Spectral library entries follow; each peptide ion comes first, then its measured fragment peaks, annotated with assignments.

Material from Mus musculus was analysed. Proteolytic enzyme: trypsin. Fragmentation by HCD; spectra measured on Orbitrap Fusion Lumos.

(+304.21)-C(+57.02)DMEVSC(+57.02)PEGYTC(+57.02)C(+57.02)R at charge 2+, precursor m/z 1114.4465
m/z: 840.356; relInt: 9999; ann: b4,
m/z: 816.313; relInt: 9901; ann: y6,
m/z: 178.265; relInt: 6733,
m/z: 1042.410; relInt: 6486; ann: y8,
m/z: 580.273; relInt: 6234; ann: b2,
m/z: 178.255; relInt: 5354,
m/z: 1289.464; relInt: 5293; ann: y10,
m/z: 711.313; relInt: 4881; ann: b3,
m/z: 1388.536; relInt: 4344; ann: y11,
m/z: 1648.621; relInt: 3701; ann: y13,
m/z: 939.425; relInt: 3554; ann: b5,
m/z: 230.171; relInt: 3482,
m/z: 1026.458; relInt: 3174; ann: b6,
m/z: 1763.633; relInt: 3035; ann: y14,
m/z: 1025.381; relInt: 2834; ann: y8-NH3,
m/z: 478.154; relInt: 2483; ann: y3-NH3,
m/z: 1202.438; relInt: 2311; ann: y9,
m/z: 1517.577; relInt: 1997; ann: y12,
m/z: 465.245; relInt: 1962; ann: b1,
m/z: 596.229; relInt: 1958; ann: y4,
m/z: 175.119; relInt: 1919; ann: y1,
m/z: 305.215; relInt: 1904; ann: intact tag,
m/z: 1095.491; relInt: 1861,
m/z: 1186.492; relInt: 1790; ann: b7,
m/z: 812.359; relInt: 1771; ann: a4,
m/z: 1962.203; relInt: 1731,
m/z: 1923.339; relInt: 1728,
m/z: 1158.504; relInt: 1691,
m/z: 1998.732; relInt: 1672,
m/z: 1105.441; relInt: 1655; ann: p-H2O++,
m/z: 318.123; relInt: 1558; ann: y2-NH3,
m/z: 456.426; relInt: 1548,
m/z: 419.190; relInt: 1507,
m/z: 1075.532; relInt: 1501,
m/z: 1566.252; relInt: 1462,
m/z: 246.454; relInt: 1458,
m/z: 710.318; relInt: 1430,
m/z: 195.297; relInt: 1351,
m/z: 166.451; relInt: 1087,
m/z: 145.584; relInt: 979
Assignment confidence: 0.99

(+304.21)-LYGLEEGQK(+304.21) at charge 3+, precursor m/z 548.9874
m/z: 451.320; relInt: 9999; ann: y1,
m/z: 638.384; relInt: 6730; ann: b3,
m/z: 760.404; relInt: 5333,
m/z: 685.421; relInt: 4825,
m/z: 751.469; relInt: 3808; ann: b4,
m/z: 522.357; relInt: 2917,
m/z: 178.261; relInt: 2901,
m/z: 880.510; relInt: 2755; ann: b5,
m/z: 759.401; relInt: 2652,
m/z: 418.299; relInt: 2299; ann: b1,
m/z: 120.081; relInt: 2261,
m/z: 859.474; relInt: 2199,
m/z: 102.055; relInt: 1937; ann: Imm-E,
m/z: 636.402; relInt: 1922; ann: y3,
m/z: 221.113; relInt: 1917,
m/z: 613.334; relInt: 1909,
m/z: 136.076; relInt: 1877; ann: Imm-Y,
m/z: 305.215; relInt: 1739; ann: intact tag,
m/z: 612.332; relInt: 1706,
m/z: 581.363; relInt: 1651; ann: b2,
m/z: 203.103; relInt: 1573,
m/z: 199.108; relInt: 1572,
m/z: 282.145; relInt: 1486; ann: int. GLE-H2O,
m/z: 732.410; relInt: 1479,
m/z: 230.170; relInt: 1405,
m/z: 388.287; relInt: 1384,
m/z: 460.951; relInt: 1226,
m/z: 723.473; relInt: 1125; ann: a4,
m/z: 579.382; relInt: 1088; ann: y2,
m/z: 572.345; relInt: 1049,
m/z: 281.680; relInt: 1009; ann: y2-NH3++,
m/z: 562.353; relInt: 983; ann: y2-NH3,
m/z: 185.092; relInt: 983,
m/z: 742.395; relInt: 966,
m/z: 171.113; relInt: 960,
m/z: 300.156; relInt: 948; ann: int. GLE,
m/z: 187.144; relInt: 898,
m/z: 186.087; relInt: 873,
m/z: 798.506; relInt: 850,
m/z: 595.326; relInt: 831
Assignment confidence: 0.99

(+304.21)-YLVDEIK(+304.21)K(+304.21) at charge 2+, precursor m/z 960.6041
m/z: 404.283; relInt: 9999,
m/z: 1764.079; relInt: 9086,
m/z: 230.170; relInt: 7300,
m/z: 1763.074; relInt: 6329,
m/z: 305.214; relInt: 6134; ann: intact tag,
m/z: 376.288; relInt: 5692,
m/z: 795.457; relInt: 5534; ann: b4,
m/z: 883.621; relInt: 5086; ann: y2,
m/z: 451.320; relInt: 5005; ann: y1,
m/z: 517.367; relInt: 4730,
m/z: 924.499; relInt: 4026; ann: b5,
m/z: 149.150; relInt: 3963,
m/z: 1037.588; relInt: 3012; ann: b6,
m/z: 1516.918; relInt: 2648,
m/z: 178.264; relInt: 2626,
m/z: 1125.743; relInt: 2457; ann: y4,
m/z: 996.710; relInt: 2329; ann: y3,
m/z: 1240.778; relInt: 2251; ann: y5,
m/z: 149.140; relInt: 2020,
m/z: 388.288; relInt: 1911,
m/z: 149.160; relInt: 1888,
m/z: 680.431; relInt: 1825; ann: b3,
m/z: 1403.849; relInt: 1798,
m/z: 1313.761; relInt: 1565,
m/z: 1469.894; relInt: 1440; ann: b7,
m/z: 368.193; relInt: 1318,
m/z: 149.131; relInt: 1317,
m/z: 1691.047; relInt: 1292,
m/z: 734.400; relInt: 1243,
m/z: 149.169; relInt: 1215,
m/z: 969.629; relInt: 1205,
m/z: 548.372; relInt: 1143,
m/z: 226.155; relInt: 1132,
m/z: 1746.068; relInt: 1116,
m/z: 1009.591; relInt: 1075; ann: a6,
m/z: 1616.003; relInt: 1064,
m/z: 727.502; relInt: 1029,
m/z: 1066.619; relInt: 1007,
m/z: 149.122; relInt: 906,
m/z: 726.502; relInt: 879
Assignment confidence: 0.99